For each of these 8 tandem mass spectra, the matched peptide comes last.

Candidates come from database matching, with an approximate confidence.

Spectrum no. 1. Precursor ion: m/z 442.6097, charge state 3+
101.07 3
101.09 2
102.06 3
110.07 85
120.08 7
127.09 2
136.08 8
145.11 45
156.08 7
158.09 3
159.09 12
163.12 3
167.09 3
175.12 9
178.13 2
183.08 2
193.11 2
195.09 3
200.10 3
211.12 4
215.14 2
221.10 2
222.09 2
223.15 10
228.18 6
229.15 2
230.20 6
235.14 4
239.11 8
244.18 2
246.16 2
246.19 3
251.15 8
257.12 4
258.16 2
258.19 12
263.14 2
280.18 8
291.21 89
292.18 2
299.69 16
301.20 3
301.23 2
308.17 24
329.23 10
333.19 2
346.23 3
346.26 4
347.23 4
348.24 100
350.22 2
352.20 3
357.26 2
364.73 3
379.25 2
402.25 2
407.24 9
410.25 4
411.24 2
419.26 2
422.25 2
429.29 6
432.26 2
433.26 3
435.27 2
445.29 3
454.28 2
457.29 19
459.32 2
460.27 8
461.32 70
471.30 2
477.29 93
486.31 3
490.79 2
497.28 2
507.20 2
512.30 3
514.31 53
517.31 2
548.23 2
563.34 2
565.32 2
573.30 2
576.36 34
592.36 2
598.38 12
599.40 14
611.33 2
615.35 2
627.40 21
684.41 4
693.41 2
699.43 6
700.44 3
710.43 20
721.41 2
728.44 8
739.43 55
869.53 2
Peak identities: [(291.21, "y1"), (348.24, "y2"), (461.32, "y3"), (598.38, "y4"), (299.69, "y4^2"), (699.43, "y5"), (350.22, "y5^2"), (869.53, "y7"), (435.27, "y7^2"), (258.19, "b1"), (329.23, "b2"), (457.29, "b3"), (514.31, "b4"), (627.40, "b5"), (728.44, "b6"), (433.26, "b7^2"), (490.79, "y8-NH3^2"), (497.28, "b4-NH3"), (710.43, "b6-H2O"), (230.20, "a1"), (301.23, "a2"), (429.29, "a3"), (599.40, "a5"), (700.44, "a6"), (200.10, "internal AQ"), (211.12, "internal TH-CO"), (215.14, "internal LT"), (221.10, "internal TH-H2O"), (223.15, "internal HL-CO"), (239.11, "internal TH"), (251.15, "internal HL"), (257.12, "internal AQG"), (308.17, "internal HLG"), (352.20, "internal LTH"), (101.07, "Q immonium"), (110.07, "H immonium"), (145.11, "whole tag")]
Top hit: [iTRAQ4plex]-LAQGLTHLGK[iTRAQ4plex] - 99%
Modified residues: an iTRAQ 4-plex tag on the N-terminus and an iTRAQ 4-plex tag on K10; Calculated monoisotopic mass: 1324.8071 Da; Intensity explained: 64%; Species: Mus musculus; Order not shown by the fragments: none

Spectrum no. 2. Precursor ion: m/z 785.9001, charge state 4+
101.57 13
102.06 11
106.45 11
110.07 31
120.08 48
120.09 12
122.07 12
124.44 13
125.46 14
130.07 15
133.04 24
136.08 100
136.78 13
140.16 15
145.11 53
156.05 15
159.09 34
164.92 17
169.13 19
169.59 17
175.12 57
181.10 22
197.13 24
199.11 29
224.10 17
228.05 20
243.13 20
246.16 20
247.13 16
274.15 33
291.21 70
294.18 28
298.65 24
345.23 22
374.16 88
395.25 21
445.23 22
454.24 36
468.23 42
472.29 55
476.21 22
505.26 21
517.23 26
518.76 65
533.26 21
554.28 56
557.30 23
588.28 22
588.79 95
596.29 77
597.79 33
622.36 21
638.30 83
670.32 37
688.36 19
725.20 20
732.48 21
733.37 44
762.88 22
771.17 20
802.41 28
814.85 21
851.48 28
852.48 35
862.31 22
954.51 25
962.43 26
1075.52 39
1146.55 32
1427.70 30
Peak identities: [(175.12, "y1"), (472.29, "y4"), (688.36, "y6"), (802.41, "y7"), (962.43, "y8"), (1075.52, "y9"), (1146.55, "y10"), (468.23, "b3"), (596.29, "b4"), (298.65, "b4^2"), (454.24, "b7^2"), (518.76, "b8^2"), (554.28, "b9^2"), (597.79, "b10^2"), (445.23, "b7-H2O^2"), (588.79, "b10-H2O^2"), (670.32, "b11-H2O^2"), (181.10, "internal PT-H2O"), (199.11, "internal PT"), (102.06, "E immonium"), (110.07, "H immonium"), (133.04, "C(cam) immonium"), (136.08, "Y immonium"), (145.11, "whole tag")]
Top hit: [iTRAQ4plex]-ADHQPLTEASYVNLPTIALC[Carbamidomethyl]NTDSPLR - 99%
Modified residues: an iTRAQ 4-plex tag on the N-terminus and carbamidomethylation on C20; Calculated monoisotopic mass: 3139.5730 Da; Intensity explained: 46%; Species: Mus musculus; Order not shown by the fragments: A1-H3, P5-T7, Y11-I17, T22-D23, S24-L26

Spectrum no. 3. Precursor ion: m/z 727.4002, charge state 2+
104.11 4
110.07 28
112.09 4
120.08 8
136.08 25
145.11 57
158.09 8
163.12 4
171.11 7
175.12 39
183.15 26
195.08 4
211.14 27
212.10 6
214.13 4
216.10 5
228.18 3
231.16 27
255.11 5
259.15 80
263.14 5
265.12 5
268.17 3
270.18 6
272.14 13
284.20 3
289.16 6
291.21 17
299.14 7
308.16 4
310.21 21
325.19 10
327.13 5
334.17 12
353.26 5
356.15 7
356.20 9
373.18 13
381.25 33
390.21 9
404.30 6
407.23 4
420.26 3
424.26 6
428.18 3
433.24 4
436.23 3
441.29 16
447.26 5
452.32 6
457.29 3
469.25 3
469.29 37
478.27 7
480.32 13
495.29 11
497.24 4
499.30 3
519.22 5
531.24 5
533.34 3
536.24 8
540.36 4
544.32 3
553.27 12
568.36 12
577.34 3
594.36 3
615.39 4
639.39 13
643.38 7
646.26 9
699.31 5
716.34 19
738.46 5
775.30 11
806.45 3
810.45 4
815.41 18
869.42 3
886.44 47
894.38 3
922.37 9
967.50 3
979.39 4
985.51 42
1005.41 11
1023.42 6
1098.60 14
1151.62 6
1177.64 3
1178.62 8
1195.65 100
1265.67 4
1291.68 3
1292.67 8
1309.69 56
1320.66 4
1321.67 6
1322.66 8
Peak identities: [(175.12, "y1"), (289.16, "y2"), (390.21, "y3"), (553.27, "y4"), (716.34, "y5"), (815.41, "y6"), (886.44, "y7"), (985.51, "y8"), (1098.60, "y9"), (1195.65, "y10"), (259.15, "b1"), (356.20, "b2"), (469.29, "b3"), (568.36, "b4"), (639.39, "b5"), (738.46, "b6"), (158.09, "y1-NH3"), (272.14, "y2-NH3"), (373.18, "y3-NH3"), (536.24, "y4-NH3"), (699.31, "y5-NH3"), (869.42, "y7-NH3"), (967.50, "y8-H2O"), (1177.64, "y10-H2O"), (1178.62, "y10-NH3"), (231.16, "a1"), (441.29, "a3"), (540.36, "a4"), (171.11, "internal VA"), (183.15, "internal PL-CO"), (211.14, "internal PL"), (216.10, "internal TN"), (263.14, "internal VY"), (265.12, "internal YT"), (270.18, "internal VAV"), (284.20, "internal LVA"), (299.14, "internal YY-CO"), (310.21, "internal PLV"), (327.13, "internal YY"), (334.17, "internal AVY"), (381.25, "internal PLVA"), (428.18, "internal YYT"), (433.24, "internal VAVY"), (480.32, "internal PLVAV"), (497.24, "internal AVYY"), (643.38, "internal PLVAVY"), (112.09, "R-NH3 immonium"), (136.08, "Y immonium"), (145.11, "whole tag")]
Top hit: [iTRAQ4plex]-NPLVAVYYTNR - 99%
Modified residues: an iTRAQ 4-plex tag on the N-terminus; Calculated monoisotopic mass: 1452.7847 Da; Intensity explained: 71%; Species: Mus musculus; Order not shown by the fragments: none

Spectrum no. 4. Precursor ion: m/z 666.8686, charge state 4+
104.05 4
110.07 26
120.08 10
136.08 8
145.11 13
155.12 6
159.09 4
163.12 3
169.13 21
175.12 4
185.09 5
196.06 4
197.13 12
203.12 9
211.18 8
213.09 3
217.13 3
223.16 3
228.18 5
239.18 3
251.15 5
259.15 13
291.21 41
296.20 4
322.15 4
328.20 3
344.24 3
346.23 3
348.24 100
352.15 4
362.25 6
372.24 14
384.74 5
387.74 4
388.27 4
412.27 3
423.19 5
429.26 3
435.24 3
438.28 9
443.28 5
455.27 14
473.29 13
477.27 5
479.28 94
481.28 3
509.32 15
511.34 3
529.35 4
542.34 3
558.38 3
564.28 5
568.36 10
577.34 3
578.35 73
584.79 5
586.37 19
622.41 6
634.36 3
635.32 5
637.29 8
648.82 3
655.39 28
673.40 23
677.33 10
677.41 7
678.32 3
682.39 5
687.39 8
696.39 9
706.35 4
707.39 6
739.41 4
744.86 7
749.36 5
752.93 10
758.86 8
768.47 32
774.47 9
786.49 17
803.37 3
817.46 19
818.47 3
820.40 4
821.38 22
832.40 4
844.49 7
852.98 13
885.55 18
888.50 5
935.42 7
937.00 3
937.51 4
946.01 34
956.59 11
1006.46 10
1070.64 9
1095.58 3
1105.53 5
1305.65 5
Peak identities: [(291.21, "y1"), (348.24, "y2"), (479.28, "y3"), (578.35, "y4"), (677.41, "y5"), (774.47, "y6"), (387.74, "y6^2"), (259.15, "b1"), (372.24, "b2"), (473.29, "b3"), (586.37, "b4"), (673.40, "b5"), (786.49, "b6"), (885.55, "b7"), (956.59, "b8"), (1070.64, "b9"), (696.39, "b12^2"), (752.93, "b13^2"), (817.46, "b14^2"), (852.98, "b15^2"), (888.50, "b16^2"), (946.01, "b17^2"), (455.27, "b3-H2O"), (568.36, "b4-H2O"), (655.39, "b5-H2O"), (768.47, "b6-H2O"), (687.39, "b12-H2O^2"), (937.00, "b17-H2O^2"), (344.24, "a2"), (558.38, "a4"), (169.13, "internal PV-CO"), (185.09, "internal PS"), (197.13, "internal PV"), (213.09, "internal DP"), (223.16, "internal HL-CO"), (251.15, "internal HL"), (296.20, "internal PVV"), (322.15, "internal PSH"), (435.24, "internal PSHL"), (564.28, "internal PSHLE"), (635.32, "internal PSHLEA"), (104.05, "M immonium"), (110.07, "H immonium"), (145.11, "whole tag"), (937.51, "b17-H2O^2 M+1")]
Top hit: [iTRAQ4plex]-NITLSLVANPSHLEAADPVVMGK[iTRAQ4plex] - 99%
Modified residues: an iTRAQ 4-plex tag on the N-terminus and an iTRAQ 4-plex tag on K23; Calculated monoisotopic mass: 2663.4560 Da; Intensity explained: 72%; Species: Mus musculus; Order not shown by the fragments: P10-H12

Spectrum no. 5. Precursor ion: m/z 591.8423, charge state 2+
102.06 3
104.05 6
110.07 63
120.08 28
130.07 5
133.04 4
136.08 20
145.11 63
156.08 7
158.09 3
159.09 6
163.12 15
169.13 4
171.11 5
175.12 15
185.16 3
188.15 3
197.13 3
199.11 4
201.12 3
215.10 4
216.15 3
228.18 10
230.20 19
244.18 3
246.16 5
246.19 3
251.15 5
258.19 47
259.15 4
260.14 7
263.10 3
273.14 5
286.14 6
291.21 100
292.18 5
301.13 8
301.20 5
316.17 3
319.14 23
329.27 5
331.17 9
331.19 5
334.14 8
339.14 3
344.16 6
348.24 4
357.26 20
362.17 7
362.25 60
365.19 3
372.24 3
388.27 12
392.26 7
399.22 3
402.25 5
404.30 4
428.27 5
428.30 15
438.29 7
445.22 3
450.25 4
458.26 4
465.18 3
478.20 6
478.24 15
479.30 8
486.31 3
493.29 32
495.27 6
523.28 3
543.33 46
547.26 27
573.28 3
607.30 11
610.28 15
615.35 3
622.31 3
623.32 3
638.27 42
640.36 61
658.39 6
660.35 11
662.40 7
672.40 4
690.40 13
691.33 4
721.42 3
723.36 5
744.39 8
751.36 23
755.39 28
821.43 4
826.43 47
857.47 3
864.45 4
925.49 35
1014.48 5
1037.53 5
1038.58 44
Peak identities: [(291.21, "y1"), (362.25, "y2"), (493.29, "y3"), (640.36, "y4"), (755.39, "y5"), (826.43, "y6"), (925.49, "y7"), (258.19, "b1"), (357.26, "b2"), (428.30, "b3"), (543.33, "b4"), (690.40, "b5"), (821.43, "b6"), (230.20, "a1"), (329.27, "a2"), (662.40, "a5"), (171.11, "internal VA"), (263.10, "internal DF"), (286.14, "internal VAD"), (334.14, "internal ADF"), (465.18, "internal ADFM"), (104.05, "M immonium"), (120.08, "F immonium"), (145.11, "whole tag")]
Top hit: [iTRAQ4plex]-LVADFMAK[iTRAQ4plex] - 99%
Modified residues: an iTRAQ 4-plex tag on the N-terminus and an iTRAQ 4-plex tag on K8; Calculated monoisotopic mass: 1181.6722 Da; Intensity explained: 51%; Species: Mus musculus; Order not shown by the fragments: none

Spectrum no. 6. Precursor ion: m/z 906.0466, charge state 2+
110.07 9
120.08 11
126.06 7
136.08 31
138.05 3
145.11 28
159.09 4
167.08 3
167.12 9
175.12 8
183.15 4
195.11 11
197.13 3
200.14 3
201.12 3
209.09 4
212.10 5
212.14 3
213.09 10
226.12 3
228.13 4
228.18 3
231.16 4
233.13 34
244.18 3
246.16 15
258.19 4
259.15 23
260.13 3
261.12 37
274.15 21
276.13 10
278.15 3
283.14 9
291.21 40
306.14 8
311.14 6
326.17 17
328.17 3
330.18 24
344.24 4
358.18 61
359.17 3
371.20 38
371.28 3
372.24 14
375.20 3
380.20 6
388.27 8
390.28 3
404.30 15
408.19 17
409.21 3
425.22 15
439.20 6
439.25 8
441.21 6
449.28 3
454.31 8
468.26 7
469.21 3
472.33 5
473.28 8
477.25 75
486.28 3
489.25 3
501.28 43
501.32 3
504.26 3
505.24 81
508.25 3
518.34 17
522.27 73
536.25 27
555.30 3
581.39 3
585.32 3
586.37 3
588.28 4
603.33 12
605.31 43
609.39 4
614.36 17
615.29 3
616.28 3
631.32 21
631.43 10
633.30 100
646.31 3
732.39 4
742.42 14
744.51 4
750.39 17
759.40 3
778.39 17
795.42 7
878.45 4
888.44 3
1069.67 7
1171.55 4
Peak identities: [(291.21, "y1"), (404.30, "y2"), (518.34, "y3"), (744.51, "y5"), (1069.67, "y8"), (259.15, "b1"), (372.24, "b2"), (501.28, "b3"), (614.36, "b4"), (742.42, "b5"), (501.32, "y3-NH3"), (231.16, "a1"), (344.24, "a2"), (473.28, "a3"), (586.37, "a4"), (145.11, "whole tag")]
Top hit: [iTRAQ4plex]-NLELQPDIIINIK[iTRAQ4plex] - 99%
Modified residues: an iTRAQ 4-plex tag on the N-terminus and an iTRAQ 4-plex tag on K13; Calculated monoisotopic mass: 1810.0808 Da; Intensity explained: 18%; Species: Mus musculus; Order not shown by the fragments: P6-I8

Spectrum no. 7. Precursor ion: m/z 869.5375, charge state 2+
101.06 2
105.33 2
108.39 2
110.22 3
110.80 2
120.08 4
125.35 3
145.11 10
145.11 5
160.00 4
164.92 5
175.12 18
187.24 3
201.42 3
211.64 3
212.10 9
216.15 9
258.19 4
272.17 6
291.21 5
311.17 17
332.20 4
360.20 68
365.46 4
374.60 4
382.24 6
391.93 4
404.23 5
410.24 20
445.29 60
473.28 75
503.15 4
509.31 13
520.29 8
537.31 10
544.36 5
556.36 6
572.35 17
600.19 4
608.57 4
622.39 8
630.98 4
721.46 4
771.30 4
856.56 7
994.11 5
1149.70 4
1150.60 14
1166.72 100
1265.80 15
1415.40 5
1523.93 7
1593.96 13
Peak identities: [(175.12, "y1"), (856.56, "y8"), (1166.72, "y11"), (1265.80, "y12"), (216.15, "b1"), (360.20, "b3"), (473.28, "b4"), (572.35, "b5"), (1149.70, "y11-NH3"), (332.20, "a3"), (445.29, "a4"), (544.36, "a5"), (212.10, "internal PN"), (311.17, "internal VPN"), (410.24, "internal VPNV"), (509.31, "internal PNVVV"), (622.39, "internal PNVVVL"), (145.11, "whole tag")]
Top hit: [iTRAQ4plex]-ASGLVPNVVVLVATVR - 90%
Modified residues: an iTRAQ 4-plex tag on the N-terminus; Calculated monoisotopic mass: 1737.0634 Da; Intensity explained: 73%; Species: Mus musculus; Order not shown by the fragments: S2-G3, P6-V8, V9-V15

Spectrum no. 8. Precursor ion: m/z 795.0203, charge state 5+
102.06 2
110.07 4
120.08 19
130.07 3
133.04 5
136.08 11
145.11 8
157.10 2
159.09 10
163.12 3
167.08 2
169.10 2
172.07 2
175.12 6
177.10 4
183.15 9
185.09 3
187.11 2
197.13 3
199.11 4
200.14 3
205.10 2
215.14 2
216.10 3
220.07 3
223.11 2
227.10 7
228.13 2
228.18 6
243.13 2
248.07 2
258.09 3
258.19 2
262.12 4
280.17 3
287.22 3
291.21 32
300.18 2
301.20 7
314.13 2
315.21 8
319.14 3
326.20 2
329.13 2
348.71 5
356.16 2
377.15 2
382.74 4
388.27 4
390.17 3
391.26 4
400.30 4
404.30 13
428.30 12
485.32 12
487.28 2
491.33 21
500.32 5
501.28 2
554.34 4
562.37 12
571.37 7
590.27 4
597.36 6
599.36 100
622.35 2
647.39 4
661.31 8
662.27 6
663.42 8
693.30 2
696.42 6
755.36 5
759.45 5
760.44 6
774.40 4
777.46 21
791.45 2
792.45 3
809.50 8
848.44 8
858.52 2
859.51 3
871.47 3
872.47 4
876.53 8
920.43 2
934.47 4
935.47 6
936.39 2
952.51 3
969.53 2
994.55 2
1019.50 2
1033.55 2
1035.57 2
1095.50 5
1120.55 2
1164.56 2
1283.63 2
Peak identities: [(291.21, "y1"), (404.30, "y2"), (491.33, "y3"), (562.37, "y4"), (663.42, "y5"), (777.46, "y6"), (876.53, "y7"), (315.21, "b2"), (428.30, "b3"), (485.32, "b4"), (599.36, "b5"), (696.42, "b6"), (809.50, "b7"), (969.53, "b8"), (952.51, "b14^2"), (759.45, "y6-H2O"), (760.44, "y6-NH3"), (858.52, "y7-H2O"), (859.51, "y7-NH3"), (287.22, "a2"), (400.30, "a3"), (571.37, "a5"), (157.10, "internal VG"), (167.08, "internal SP-H2O"), (172.07, "internal GN"), (177.10, "internal FG-CO"), (185.09, "internal SP"), (199.11, "internal PE-CO"), (200.14, "internal NL-CO"), (205.10, "internal FG"), (216.10, "internal NT"), (220.07, "internal C[Carbamidomethyl]S-CO"), (227.10, "internal PE"), (228.13, "internal NL"), (248.07, "internal C[Carbamidomethyl]S"), (262.12, "internal FN"), (314.13, "internal SPE"), (319.14, "internal GFN"), (377.15, "internal FGGD"), (390.17, "internal PEY"), (622.35, "internal YWK[iTRAQ4plex]"), (848.44, "internal PEYWK[iTRAQ4plex]"), (102.06, "E immonium"), (120.08, "F immonium"), (133.04, "C(cam) immonium"), (136.08, "Y immonium"), (159.09, "W immonium"), (145.11, "whole tag")]
Top hit: [iTRAQ4plex]-GLLGNPIC[Carbamidomethyl]SPEYWK[iTRAQ4plex]PSTFGGDVGFNLVNTASLK[iTRAQ4plex] - 90%
Modified residues: an iTRAQ 4-plex tag on the N-terminus, carbamidomethylation on C8, an iTRAQ 4-plex tag on K14 and an iTRAQ 4-plex tag on K33; Calculated monoisotopic mass: 3970.0664 Da; Intensity explained: 70%; Species: Mus musculus; Order not shown by the fragments: G1-L2, S9-K14, P15-L26

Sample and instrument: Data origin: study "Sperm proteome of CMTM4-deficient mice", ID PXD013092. In terms of species, the sample is from Mus musculus. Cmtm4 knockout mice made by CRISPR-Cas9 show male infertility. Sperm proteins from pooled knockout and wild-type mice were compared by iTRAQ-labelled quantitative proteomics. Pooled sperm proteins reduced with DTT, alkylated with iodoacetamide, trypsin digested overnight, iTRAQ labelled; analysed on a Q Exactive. Sample details: material: sperm; itraq mix: Cmtm4 knockout and wild type. Protein cleavage by trypsin. Tandem mass spectra were obtained on Q Exactive.